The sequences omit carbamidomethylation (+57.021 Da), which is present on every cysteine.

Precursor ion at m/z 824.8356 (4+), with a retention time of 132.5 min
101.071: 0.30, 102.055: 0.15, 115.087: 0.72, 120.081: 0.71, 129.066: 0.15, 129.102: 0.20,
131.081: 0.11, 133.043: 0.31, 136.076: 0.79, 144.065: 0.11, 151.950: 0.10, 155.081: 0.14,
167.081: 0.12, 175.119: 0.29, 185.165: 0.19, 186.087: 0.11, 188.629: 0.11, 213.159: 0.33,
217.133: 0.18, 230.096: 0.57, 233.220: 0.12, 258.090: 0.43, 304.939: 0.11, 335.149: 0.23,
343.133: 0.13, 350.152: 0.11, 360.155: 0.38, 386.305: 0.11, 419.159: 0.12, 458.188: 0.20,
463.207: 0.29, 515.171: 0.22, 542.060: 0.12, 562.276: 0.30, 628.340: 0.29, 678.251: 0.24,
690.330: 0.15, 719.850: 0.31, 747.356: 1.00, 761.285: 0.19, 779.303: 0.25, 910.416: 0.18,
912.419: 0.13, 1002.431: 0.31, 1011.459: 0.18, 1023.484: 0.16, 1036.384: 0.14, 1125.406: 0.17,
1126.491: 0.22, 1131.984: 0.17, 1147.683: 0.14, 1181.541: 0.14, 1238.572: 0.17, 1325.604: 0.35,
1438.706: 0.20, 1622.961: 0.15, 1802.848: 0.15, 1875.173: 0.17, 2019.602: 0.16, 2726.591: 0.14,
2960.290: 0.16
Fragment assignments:
175.119: y1
335.149: y2
463.207: y3
562.276: y4
690.330: y5
747.356: y6
910.416: y7
1011.459: y8
1126.491: y9
1002.431: y17²⁺
678.251: b6
779.303: b7
1036.384: b9
761.285: b7-H2O
131.081: a2
360.155: PFD internal
458.188: PGTSD internal
515.171: PCPC internal
101.071: immonium Q
120.081: immonium F
133.043: immonium C(cam)
136.076: immonium Y
Top candidate: GTPFDCTPCPCPGTSDCFLDTYGQVQCR
Reliability: very likely, 90%
Next best: -
Modified residues: only the fixed ones | Calculated monoisotopic mass: 3295.3137 Da | Precursor error: -0.1 ppm | Matched intensity: 48% | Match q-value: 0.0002 | Neutral mass: 3295.313 Da | Order not shown by the fragments: G1-C6, P8-C9, P10-C11, P12-L19

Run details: Organism(s): Brugia malayi. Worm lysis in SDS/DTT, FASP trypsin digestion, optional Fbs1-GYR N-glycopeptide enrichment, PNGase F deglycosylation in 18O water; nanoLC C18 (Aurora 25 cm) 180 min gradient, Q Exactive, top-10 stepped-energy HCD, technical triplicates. The digest was prepared with trypsin. Instrument = Q Exactive.